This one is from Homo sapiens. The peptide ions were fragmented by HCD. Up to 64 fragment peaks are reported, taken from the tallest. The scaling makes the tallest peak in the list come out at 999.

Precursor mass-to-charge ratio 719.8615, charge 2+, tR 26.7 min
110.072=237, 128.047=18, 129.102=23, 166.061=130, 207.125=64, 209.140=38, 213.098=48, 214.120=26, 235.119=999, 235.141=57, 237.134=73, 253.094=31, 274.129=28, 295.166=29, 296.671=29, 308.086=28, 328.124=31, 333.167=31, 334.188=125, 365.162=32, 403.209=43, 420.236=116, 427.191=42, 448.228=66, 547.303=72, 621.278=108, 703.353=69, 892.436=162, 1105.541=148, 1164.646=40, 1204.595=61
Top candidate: PHVNVGTIGHVDHG 99%
Formula: C62H95N21O19; Calculated monoisotopic mass: 1437.7113 Da; Bond coverage: 8 of 13; Protein match: Elongation factor Tu, mitochondrial (TUFM, P49411); Position in protein: 59-72; Species: Homo sapiens; Observed mass: 1437.708 Da; Stretches of unproven order: P1-H2, G6-I8, G9-H10, H13-G14
Fragment ions: b2 = 235.12, imm(H) = 110.07, y9 = 892.44, y11 = 1105.54, b3 = 334.19, a4 = 420.24, y6 = 621.28, HV internal = 237.13, b5 = 547.30, b4 = 448.23, a2 = 207.13, y12 = 1204.60, y2 = 213.10, y4 = 427.19, HV-28 internal = 209.14, y3 = 328.12, DH internal = 253.09, VN internal = 214.12